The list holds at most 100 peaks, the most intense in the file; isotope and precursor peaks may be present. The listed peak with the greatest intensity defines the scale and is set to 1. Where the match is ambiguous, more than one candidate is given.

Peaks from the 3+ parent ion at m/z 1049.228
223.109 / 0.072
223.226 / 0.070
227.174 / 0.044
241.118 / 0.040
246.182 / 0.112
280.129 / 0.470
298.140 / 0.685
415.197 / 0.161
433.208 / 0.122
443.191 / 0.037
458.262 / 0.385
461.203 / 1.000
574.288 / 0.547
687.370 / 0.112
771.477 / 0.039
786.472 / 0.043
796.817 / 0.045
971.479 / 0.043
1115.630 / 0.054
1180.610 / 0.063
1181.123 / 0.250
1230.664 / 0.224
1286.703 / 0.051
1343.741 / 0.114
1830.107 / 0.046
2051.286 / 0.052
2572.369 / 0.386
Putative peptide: (ac)-PTGYILVNC(cam)TLGSEEKIISEISKLPDVK - 90%
Modified residues: acetylation on the N-terminus and carbamidomethylation on C9; Chemical formula: C140H233N33O46S; Calculated mass: 3144.6628 Da; Matched intensity: 80%; Bonds covered: 9 of 27; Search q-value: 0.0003; Protein: Putative transcriptional regulator, AsnC family (NVIE_029540, A0A060HW21); Organism: Nitrososphaera viennensis
Assigned peaks: y2 at 246.182 | y4 at 458.262 | y7 at 786.472 | y10 at 1115.630 | y23 at 2572.369 | y23(2+) at 1286.703 | b2 at 241.118 | b3 at 298.140 | b4 at 461.203 | b5 at 574.288 | b6 at 687.370 | b21(2+) at 1180.610 | b2-H2O at 223.109 | b3-H2O at 280.129 | b4-H2O at 443.191 | a4 at 433.208 | internal-IL at 227.174

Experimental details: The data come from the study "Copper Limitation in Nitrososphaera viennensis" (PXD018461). Sample: Nitrososphaera viennensis EN76. Recorded for this sample: strain: EN76; material: cells; treatment: copper limitation (TETA chelator); time: 13 days; extract: TRIzol protein extract. Protease: trypsin. What were the spectra measured on? Q Exactive Plus. Where isotope peaks gave a fragment's charge, it was converted to its singly charged m/z.